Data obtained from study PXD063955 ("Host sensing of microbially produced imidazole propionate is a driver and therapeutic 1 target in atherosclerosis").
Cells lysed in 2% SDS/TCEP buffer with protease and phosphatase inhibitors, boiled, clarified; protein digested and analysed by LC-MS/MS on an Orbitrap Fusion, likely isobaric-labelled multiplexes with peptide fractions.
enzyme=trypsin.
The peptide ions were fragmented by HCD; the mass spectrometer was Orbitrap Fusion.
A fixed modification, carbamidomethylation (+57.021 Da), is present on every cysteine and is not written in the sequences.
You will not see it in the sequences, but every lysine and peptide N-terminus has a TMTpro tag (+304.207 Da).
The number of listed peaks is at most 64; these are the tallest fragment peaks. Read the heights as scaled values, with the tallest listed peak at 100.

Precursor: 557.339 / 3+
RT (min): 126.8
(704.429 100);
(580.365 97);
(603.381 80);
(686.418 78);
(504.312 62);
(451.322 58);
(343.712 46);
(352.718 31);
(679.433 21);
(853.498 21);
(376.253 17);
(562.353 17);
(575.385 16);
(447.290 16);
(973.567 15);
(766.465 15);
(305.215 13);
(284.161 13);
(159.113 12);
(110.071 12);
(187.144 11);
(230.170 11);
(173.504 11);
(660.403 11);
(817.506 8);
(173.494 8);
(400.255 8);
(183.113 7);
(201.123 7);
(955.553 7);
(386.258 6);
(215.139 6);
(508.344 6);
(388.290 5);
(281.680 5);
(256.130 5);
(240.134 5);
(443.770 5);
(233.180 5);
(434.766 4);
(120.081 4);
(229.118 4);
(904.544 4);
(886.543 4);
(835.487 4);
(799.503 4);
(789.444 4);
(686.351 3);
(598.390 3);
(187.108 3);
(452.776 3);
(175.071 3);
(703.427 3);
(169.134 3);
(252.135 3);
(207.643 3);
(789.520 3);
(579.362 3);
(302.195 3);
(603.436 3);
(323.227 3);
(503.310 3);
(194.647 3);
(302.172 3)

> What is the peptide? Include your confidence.
AAGVTISSVEK
Estimated confidence: 99%
Close rivals: n/a

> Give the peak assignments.
159.113  SV-28 internal
175.071  SS internal
183.113  VT-18 internal
187.108  SV internal
187.144  TI-28 internal
201.123  VT internal
215.139  TI internal
229.118  VE internal
281.680  y_2-18^2+
284.161  TIS-18 internal
302.172  TIS internal
305.215  intact tag
376.253  b_1
447.290  b_2
451.322  y_1
504.312  b_3
562.353  y_2-18
575.385  a_4
580.365  y_2
603.381  b_4
679.433  y_3
686.418  b_5-18
704.429  b_5
766.465  y_4
789.520  a_6
799.503  b_6-18
817.506  b_6
835.487  y_5-18
853.498  y_5
886.543  b_7-18
904.544  b_7
973.567  b_8-18

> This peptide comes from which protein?
Pyrroline-5-carboxylate reductase 2 (Pycr2, Q922Q4), residues 96 to 106.

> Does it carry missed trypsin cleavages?
Missed sites: 0.

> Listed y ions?
y1, y2, y3, y4 and y5.